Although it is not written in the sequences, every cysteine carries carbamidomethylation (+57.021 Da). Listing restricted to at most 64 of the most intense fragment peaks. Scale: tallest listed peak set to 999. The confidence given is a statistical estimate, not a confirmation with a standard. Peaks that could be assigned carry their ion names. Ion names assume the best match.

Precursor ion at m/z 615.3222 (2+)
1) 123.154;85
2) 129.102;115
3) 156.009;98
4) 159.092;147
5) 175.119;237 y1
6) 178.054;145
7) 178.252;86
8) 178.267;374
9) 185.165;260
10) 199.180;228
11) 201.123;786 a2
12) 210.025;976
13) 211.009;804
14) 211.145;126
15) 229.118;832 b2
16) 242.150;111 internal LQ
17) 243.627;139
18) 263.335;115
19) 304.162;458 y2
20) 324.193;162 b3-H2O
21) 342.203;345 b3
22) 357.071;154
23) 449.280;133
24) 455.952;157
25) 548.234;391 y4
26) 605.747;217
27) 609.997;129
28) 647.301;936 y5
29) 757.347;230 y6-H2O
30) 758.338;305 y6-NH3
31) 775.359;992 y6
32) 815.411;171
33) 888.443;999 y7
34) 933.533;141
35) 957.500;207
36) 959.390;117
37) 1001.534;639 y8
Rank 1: EVLLQVEDER (very strong)
Monoisotopic mass: 1228.6299 Da
Error: -0.1 ppm
Bonds covered: 7 of 9
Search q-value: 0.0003
Protein match: Myosin-11 (Myh11, O08638)
Precursor neutral mass: 1228.630 Da

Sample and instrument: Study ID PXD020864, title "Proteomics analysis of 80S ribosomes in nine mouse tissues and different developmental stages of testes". The biological source of the sample is Mus musculus. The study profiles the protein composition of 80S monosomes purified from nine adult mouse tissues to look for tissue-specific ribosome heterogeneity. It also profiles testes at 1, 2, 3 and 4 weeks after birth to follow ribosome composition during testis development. Recorded for this sample: material: testis; time: 4 weeks postnatal; extract: 80S ribosome (monosome) proteins. The proteins had been digested by trypsin. These are HCD spectra acquired on Orbitrap Fusion Lumos.